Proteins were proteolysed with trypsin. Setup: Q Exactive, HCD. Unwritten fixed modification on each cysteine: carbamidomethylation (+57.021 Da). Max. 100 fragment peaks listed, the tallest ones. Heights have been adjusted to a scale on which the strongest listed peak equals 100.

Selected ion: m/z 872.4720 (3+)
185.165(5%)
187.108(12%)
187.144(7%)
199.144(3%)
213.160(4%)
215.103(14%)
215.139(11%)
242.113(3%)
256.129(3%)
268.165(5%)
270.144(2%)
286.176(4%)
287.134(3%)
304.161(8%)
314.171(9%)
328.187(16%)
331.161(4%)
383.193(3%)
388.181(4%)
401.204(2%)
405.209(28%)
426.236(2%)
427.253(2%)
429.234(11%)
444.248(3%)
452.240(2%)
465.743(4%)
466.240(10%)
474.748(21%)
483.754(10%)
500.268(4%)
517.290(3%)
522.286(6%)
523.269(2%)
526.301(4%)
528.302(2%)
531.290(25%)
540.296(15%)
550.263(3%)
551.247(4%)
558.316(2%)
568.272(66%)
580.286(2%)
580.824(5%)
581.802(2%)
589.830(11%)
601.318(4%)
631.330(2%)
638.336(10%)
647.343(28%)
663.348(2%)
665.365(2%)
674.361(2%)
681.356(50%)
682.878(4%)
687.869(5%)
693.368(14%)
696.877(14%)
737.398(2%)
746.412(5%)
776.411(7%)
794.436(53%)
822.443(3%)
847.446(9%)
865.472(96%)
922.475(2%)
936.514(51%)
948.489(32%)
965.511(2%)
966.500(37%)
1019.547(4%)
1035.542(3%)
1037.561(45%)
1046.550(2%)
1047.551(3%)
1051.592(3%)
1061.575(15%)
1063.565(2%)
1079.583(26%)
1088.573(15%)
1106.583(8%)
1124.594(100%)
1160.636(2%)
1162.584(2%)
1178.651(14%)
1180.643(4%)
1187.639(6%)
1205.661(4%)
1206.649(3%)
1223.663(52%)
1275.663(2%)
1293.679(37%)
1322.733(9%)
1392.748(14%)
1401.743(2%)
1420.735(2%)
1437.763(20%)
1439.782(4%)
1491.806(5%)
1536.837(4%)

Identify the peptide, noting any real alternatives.
#1 GGTLHGGLTATLVDVVSTAALLYTER: very high, 99%

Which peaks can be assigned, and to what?
185.165 (int(LV-CO)), 187.108 (int(VS)), 187.144 (int(TL-CO)), 199.144 (int(VV)), 213.160 (int(LV)), 215.103 (int(VD)), 215.139 (int(TL)), 268.165 (int(LTA-H2O)), 286.176 (int(LTA)), 287.134 (y2-NH3), 304.161 (y2), 314.171 (int(VDV)), 328.187 (int(LVD)), 331.161 (int(STAA)), 388.181 (y3-NH3), 401.204 (int(DVVS)), 405.209 (y3), 427.253 (int(LVDV)), 429.234 (int(TLVD)), 466.240 (b5), 474.748 (b11-H2O^2), 483.754 (b11^2), 531.290 (b12-H2O^2), 540.296 (b12^2), 550.263 (y4-H2O), 551.247 (y4-NH3), 568.272 (y4), 580.286 (b7), 580.824 (b13-H2O^2), 589.830 (b13^2), 638.336 (b14-H2O^2), 647.343 (b14^2), 663.348 (y5-H2O), 681.356 (y5), 687.869 (b15-H2O^2), 693.368 (b8), 696.877 (b15^2), 746.412 (b16^2), 776.411 (b9-H2O), 794.436 (y6), 847.446 (b10-H2O), 865.472 (y7), 936.514 (y8), 948.489 (b11-H2O), 966.500 (b11), 1019.547 (y9-H2O), 1037.561 (y9), 1051.592 (a12), 1061.575 (b12-H2O), 1079.583 (b12), 1106.583 (y10-H2O), 1124.594 (y10), 1160.636 (b13-H2O), 1178.651 (b13), 1205.661 (y11-H2O), 1223.663 (y11), 1275.663 (b14-H2O), 1293.679 (b14), 1322.733 (y12), 1392.748 (b15), 1420.735 (y13-NH3), 1437.763 (y13), 1491.806 (b16), 1536.837 (y14)

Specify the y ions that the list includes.
y2, y3, y4, y5, y6, y7, y8, y9, y10, y11, y12, y13 and y14.

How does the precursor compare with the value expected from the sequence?
That is an error of -0.9 ppm, since the calculated m/z is 872.4728.